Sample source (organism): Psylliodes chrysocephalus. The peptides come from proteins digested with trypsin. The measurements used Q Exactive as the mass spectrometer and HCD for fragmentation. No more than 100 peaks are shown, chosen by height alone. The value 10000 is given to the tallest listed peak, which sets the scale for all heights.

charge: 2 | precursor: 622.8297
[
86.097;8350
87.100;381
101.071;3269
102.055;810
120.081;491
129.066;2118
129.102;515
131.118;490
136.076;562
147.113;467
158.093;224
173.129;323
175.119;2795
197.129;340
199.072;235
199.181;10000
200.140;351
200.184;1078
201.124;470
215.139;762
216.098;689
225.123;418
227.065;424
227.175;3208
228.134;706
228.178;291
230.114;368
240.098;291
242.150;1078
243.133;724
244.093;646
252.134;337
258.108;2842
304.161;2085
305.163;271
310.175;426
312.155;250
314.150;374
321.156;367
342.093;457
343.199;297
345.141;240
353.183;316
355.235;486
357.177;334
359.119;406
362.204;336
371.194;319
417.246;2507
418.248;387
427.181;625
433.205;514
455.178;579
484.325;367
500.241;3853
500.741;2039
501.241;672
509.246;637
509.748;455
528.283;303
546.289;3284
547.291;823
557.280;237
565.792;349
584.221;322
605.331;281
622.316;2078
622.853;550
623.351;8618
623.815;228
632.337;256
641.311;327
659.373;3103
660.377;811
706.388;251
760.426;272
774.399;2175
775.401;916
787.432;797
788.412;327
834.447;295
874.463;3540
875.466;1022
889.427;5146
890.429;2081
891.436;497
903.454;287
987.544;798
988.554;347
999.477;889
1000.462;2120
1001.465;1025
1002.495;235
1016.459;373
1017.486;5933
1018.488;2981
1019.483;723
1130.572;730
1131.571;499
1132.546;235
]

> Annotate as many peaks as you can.
175.119 = y1 +R | 304.161 = y2 +E | 433.205 = y3 +E | 546.289 = y4 +L | 659.373 = y5 +I | 787.432 = y6 +Q | 874.463 = y7 +S | 987.544 = y8 +I | 129.066 = b2 +GA | 258.108 = b3 +E | 371.194 = b4 +I | 158.093 = y1-NH3 | 528.283 = y4-H2O | 240.098 = b3-H2O | 353.183 = b4-H2O | 101.071 = a2 | 230.114 = a3 | 343.199 = a4 | 86.097 = L/I immonium | 102.055 = E immonium | 87.100 = L/I immonium 13C | 305.163 = y2 13C | 547.291 = y4 13C | 660.377 = y5 13C | 875.466 = y7 13C | 988.554 = y8 13C

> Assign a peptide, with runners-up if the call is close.
GAEISQILEER - confident, 99%
Likely also present: LLQDDLEIER [z=2] - 227.175 = b2 | 355.235 = b3 | 417.246 = y3 | 774.399 = y6 | 889.427 = y7 | 1017.486 = y8 | 1130.572 = y9